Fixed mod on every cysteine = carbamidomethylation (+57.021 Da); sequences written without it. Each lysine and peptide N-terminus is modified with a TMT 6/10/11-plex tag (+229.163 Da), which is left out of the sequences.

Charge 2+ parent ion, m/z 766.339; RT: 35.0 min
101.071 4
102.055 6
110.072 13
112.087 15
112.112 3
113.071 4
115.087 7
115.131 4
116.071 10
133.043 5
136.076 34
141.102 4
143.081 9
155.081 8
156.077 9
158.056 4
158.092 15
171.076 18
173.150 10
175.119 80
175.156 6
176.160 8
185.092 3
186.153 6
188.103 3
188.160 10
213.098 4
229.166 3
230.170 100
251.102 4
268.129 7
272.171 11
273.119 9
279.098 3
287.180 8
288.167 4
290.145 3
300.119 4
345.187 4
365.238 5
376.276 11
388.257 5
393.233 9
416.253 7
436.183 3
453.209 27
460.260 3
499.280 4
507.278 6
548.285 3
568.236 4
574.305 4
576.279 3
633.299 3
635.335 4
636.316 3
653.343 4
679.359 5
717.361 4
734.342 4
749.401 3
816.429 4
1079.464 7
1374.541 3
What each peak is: 102.055: imm E, 112.087: imm R-NH3, 133.043: imm C(cam), 136.076: imm Y, 158.092: y1-NH3, 175.119: y1, 230.170: tag ion, 273.119: y2-NH3, 290.145: y2, 388.257: a1, 416.253: b1, 436.183: y3-NH3, 453.209: y3, 548.285: a2, 568.236: y4, 576.279: b2, 633.299: b3, 734.342: b4, 1079.464: b7
Candidate: WCGTTEDYDR (0.99)
Modified residues: only the fixed ones; Elemental formula: C62[13C]4H95N16[15N]O23S; Share of listed intensity explained: 56%; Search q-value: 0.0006; Protein: 72 kDa type IV collagenase (MMP2, P08253); Measured neutral mass: 1530.663 Da

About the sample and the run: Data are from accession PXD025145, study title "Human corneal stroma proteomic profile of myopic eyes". Taxon: Homo sapiens. The sample: run type: fraction series; material: corneal stroma tissue (surgical lenticule); clinical group: myopia; tmt channels: low myopia (3 pools) and high myopia (3 pools); fraction: fraction 2. Proteolysis was carried out with trypsin. Instrument: Q Exactive, HCD.